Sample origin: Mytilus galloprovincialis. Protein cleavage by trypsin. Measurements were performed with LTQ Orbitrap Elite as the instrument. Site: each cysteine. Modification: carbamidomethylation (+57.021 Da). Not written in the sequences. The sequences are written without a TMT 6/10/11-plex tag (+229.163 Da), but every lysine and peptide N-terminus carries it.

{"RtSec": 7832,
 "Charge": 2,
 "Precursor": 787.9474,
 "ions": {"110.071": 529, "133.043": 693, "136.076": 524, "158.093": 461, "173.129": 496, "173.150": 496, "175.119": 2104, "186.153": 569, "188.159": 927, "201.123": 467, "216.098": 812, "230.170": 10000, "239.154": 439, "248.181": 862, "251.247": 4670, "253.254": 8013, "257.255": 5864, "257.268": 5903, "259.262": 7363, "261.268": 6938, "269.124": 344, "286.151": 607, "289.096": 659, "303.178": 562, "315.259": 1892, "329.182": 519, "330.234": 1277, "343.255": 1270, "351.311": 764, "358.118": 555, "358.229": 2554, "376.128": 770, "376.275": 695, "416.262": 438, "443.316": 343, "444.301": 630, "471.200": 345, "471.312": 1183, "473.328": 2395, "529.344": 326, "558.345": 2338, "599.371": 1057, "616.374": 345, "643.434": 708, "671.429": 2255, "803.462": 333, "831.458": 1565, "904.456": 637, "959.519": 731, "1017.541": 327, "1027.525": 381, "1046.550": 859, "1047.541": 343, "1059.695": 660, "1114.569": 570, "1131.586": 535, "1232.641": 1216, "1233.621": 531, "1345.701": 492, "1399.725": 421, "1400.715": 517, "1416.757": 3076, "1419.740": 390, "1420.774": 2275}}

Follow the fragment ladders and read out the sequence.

With m/z 787.9474 and charge 2+, the precursor has a neutral mass of 1573.880 Da.

y ladder as read from the C-terminus, with water plus a proton (19.018) as the base:
y1 175.119: +156.101 = R
y2 303.178: +128.059 = Q
y3 416.262: +113.084 = L/I
y4 529.344: +113.082 = L/I
y5 616.374: +87.030 = S
y(n) 1017.541: +401.167 = unidentified residues
y(n) 1131.586: +114.045 = N
y(n) 1232.641: +101.055 = T
Last y -> MH+ (whole peptide): 342.25 = L/I with the terminal +229.16

Beginning at a proton (1.007), read the b ions from the N-terminus:
b1 343.255: +342.248 = L/I with the terminal +229.16
b2 444.301: +101.046 = T
b3 558.345: +114.044 = N
b4 671.429: +113.084 = L/I
b5 831.458: +160.029 = C(+57.02)
b6 959.519: +128.061 = Q
b7 1046.550: +87.031 = S

This spectrum was matched to LTNLCQSLLQR, which has a computed mass of 1573.881 Da. These steps cannot tell L from I.

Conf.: very strong
Fragment matches:
immonium C(cam): 133.043
y1-NH3: 158.093
y1: 175.119
intact tag: 230.170
y2-NH3: 286.151
y2: 303.178
a1: 315.259
b1: 343.255
y3: 416.262
b2: 444.301
y4: 529.344
b3: 558.345
y5: 616.374
a4: 643.434
b4: 671.429
a5: 803.462
b5: 831.458
b6: 959.519
y8: 1017.541
b7: 1046.550
y9-NH3: 1114.569
y9: 1131.586
y10: 1232.641